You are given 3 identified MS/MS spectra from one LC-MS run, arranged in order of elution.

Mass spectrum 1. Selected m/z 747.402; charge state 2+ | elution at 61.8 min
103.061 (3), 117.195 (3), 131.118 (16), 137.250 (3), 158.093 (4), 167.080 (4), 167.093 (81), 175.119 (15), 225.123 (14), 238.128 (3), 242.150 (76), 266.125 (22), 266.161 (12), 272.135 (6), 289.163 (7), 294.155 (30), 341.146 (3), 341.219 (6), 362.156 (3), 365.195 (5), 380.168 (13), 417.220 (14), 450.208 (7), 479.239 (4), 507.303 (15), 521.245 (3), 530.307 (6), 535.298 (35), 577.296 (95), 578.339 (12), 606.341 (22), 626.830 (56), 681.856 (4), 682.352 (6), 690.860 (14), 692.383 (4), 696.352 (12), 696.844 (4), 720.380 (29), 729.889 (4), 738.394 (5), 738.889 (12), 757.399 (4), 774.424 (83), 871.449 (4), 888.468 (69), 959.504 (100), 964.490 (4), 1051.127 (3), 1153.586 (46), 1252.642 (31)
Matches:
1. IQVH(+57.02)ANPFLQNR, probability 90%
Identified fragments: y1 (175.119), y2 (289.163), y3 (417.220), y4 (530.307), y6 (774.424), y7 (888.468), y8 (959.504), y9 (1153.586), y9^2 (577.296), y10 (1252.642), y10^2 (626.830), y11^2 (690.860), b2 (242.150), b3 (341.219), b4 (535.298), b5 (606.341), b6 (720.380), b8 (964.490), y1-NH3 (158.093), y2-NH3 (272.135), y6-NH3 (757.399), y7-NH3 (871.449), y11-NH3^2 (682.352), b2-NH3 (225.123), a4 (507.303), a5 (578.339), a6 (692.383), prec-H2O^2 (738.394), prec-NH3^2 (738.889), int H(+57.02)A-CO (238.128), int H(+57.02)A (266.125), int VH(+57.02)-CO (266.161), int VH(+57.02) (294.155), int VH(+57.02)A (365.195), int H(+57.02)AN (380.168), int VH(+57.02)AN (479.239)

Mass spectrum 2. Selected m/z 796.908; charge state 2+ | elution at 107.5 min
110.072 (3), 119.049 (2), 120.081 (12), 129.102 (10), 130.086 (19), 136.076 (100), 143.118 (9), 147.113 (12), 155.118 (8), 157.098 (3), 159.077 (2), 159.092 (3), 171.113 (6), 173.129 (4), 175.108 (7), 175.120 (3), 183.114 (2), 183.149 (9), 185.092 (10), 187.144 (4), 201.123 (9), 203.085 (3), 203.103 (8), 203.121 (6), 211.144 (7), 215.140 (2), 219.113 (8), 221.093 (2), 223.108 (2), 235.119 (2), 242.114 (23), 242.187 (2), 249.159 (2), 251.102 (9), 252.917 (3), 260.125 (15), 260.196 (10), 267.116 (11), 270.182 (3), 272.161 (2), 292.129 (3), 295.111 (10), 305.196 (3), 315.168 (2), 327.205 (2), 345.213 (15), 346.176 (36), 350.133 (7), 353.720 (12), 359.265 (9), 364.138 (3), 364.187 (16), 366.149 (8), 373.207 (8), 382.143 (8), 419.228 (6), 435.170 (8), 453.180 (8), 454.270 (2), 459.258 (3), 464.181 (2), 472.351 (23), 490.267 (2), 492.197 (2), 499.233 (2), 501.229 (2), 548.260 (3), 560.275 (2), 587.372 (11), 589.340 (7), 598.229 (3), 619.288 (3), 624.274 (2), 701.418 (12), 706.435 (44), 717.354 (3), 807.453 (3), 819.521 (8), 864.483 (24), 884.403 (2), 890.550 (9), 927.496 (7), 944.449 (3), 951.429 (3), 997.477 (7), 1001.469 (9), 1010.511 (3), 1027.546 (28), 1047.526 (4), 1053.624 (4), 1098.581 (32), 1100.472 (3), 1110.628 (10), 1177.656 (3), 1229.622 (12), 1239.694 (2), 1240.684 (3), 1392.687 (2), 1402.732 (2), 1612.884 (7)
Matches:
1. LSYMAYYNN(+0.98)LVLK, probability 98%
Identified fragments: y1 (147.113), y2 (260.196), y3 (359.265), y4 (472.351), y5 (587.372), y6 (701.418), y7 (864.483), y8 (1027.546), y9 (1098.581), y10 (1229.622), y11 (1392.687), b2 (201.123), b3 (364.187), y1-H2O (129.102), y1-NH3 (130.086), y2-H2O (242.187), y8-NH3 (1010.511), b2-H2O (183.114), b3-H2O (346.176), a2 (173.129), int MA (203.085), int SY-CO (223.108), int SY (251.102), int YM-CO (267.116), int YM (295.111), int YMA (366.149), int SYM (382.143), int SYMA (453.180), imm(Y) (136.076)

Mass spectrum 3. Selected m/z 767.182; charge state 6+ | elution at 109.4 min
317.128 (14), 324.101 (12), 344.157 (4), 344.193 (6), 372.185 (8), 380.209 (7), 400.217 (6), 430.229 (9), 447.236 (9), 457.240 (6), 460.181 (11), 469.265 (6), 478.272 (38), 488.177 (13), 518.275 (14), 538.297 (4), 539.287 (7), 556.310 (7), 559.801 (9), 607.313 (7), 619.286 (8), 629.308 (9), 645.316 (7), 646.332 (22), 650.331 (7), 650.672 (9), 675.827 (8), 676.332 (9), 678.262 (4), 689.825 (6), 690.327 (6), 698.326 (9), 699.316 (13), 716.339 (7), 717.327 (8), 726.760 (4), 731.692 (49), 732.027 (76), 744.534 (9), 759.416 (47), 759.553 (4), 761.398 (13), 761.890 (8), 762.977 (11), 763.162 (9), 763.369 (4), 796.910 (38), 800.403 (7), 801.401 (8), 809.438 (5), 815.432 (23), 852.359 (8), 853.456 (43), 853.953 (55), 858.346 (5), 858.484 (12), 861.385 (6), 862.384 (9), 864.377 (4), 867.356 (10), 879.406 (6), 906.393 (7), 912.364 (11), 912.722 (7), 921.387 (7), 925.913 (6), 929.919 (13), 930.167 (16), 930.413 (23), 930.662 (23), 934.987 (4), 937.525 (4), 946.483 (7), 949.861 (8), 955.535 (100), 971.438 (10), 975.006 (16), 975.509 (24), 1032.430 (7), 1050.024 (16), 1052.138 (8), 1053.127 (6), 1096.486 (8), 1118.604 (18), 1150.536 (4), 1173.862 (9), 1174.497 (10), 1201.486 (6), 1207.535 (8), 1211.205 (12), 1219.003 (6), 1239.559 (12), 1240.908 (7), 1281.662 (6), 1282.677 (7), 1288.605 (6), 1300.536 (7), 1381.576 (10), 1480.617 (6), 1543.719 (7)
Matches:
1. AINTGVC(+57.02)YPTSFMGC(+57.02)HAGDKESYDDFKDFYYPVIQAYHK isolated at M+3, probability 90%
Identified fragments: y3 (447.236), y4 (518.275), y5 (646.332), y6 (759.416), y6^2 (380.209), y7 (858.484), y8 (955.535), y8^2 (478.272), y9 (1118.604), y9^2 (559.801), y10 (1281.662), y15^3 (645.316), y31^3 (1239.559), b4 (400.217), b5 (457.240), b6 (556.310), b7 (716.339), b8 (879.406), y5-NH3 (629.308), y12-H2O^2 (763.369), b6-H2O (538.297), b6-NH3 (539.287), b7-H2O (698.326), b7-NH3 (699.316), b8-H2O (861.385), b8-NH3 (862.384), int GVC(+57.02) (317.128), int NTGV (372.185), y10 13C (1282.677)

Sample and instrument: Origin (species): Nematostella vectensis. Digest: trypsin. The instrument was Q Exactive, and the fragmentation method was HCD.